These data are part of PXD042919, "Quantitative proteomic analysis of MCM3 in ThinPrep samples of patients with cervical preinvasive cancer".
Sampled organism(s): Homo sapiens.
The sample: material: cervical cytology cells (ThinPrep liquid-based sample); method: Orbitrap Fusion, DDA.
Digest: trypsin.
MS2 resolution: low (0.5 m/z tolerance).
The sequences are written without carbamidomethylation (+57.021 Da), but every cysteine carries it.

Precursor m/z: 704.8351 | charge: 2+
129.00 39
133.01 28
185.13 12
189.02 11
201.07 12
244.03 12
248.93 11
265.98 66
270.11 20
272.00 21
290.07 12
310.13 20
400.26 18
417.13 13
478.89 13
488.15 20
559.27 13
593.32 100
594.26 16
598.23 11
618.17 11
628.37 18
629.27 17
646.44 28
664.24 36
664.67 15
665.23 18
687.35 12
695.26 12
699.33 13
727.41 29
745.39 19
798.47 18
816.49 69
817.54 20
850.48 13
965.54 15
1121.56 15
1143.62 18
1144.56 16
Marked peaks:
| m/z | ion |
|---|---|
| 265.98 | y2 |
| 593.32 | y5 |
| 664.24 | y6 |
| 1121.56 | y10 |
| 189.02 | b2 |
| 417.13 | b4 |
| 646.44 | b6 |
| 745.39 | b7 |
| 816.49 | b8 |
| 1143.62 | b11 |
| 270.11 | b3-H2O |
| 628.37 | b6-H2O |
| 727.41 | b7-H2O |
| 798.47 | b8-H2O |
| 594.26 | y5 M+1 |
| 817.54 | b8 M+1 |
| 1144.56 | b11 M+1 |
Leading candidate: STVEKTVAPTECS [99%]
Mods: only the fixed ones; Elemental formula: C57H97N15O24S; Monoisotopic mass: 1407.6552 Da; Precursor mass error: +0.3 ppm; Precursor neutral mass: 1407.656 Da; Specificity: one end was not made by the enzyme; Order not shown by the fragments: S1-T2, K5-T6, P9-E11, C12-S13